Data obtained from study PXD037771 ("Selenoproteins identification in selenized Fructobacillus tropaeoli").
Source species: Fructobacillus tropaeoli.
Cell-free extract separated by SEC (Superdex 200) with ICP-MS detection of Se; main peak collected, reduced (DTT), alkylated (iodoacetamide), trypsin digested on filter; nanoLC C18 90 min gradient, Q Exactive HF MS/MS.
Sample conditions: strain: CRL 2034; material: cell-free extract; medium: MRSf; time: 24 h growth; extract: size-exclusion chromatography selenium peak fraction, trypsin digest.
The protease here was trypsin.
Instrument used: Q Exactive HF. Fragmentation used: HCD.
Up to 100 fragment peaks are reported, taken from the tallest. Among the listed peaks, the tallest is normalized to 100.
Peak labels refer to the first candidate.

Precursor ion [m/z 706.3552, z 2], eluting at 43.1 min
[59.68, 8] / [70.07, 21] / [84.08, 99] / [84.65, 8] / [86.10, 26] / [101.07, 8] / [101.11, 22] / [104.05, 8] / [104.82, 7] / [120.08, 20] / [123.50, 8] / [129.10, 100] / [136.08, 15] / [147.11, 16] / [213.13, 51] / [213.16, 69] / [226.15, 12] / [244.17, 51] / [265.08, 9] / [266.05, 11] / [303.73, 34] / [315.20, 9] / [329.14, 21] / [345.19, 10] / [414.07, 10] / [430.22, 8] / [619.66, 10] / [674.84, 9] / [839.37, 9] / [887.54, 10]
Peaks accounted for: 70.07 imm P, 84.08 imm K-NH3, 101.07 imm Q, 101.11 a1, 104.05 imm M, 120.08 imm F, 129.10 y1-H2O, 147.11 y1, 226.15 y2-H2O, 244.17 y2, 315.20 y3
Likeliest peptide: KFNFTSPM[+15.9949]QAPK (prob. 90%)
Mods: oxidation on M8; Elemental formula: C64H98N16O18S; Theoretical neutral mass: 1410.6966 Da; Error: -0.5 ppm; Intensity explained: 52%; Backbone bonds with an ion: 3 of 11; Residues the ladder does not order: K1-Q9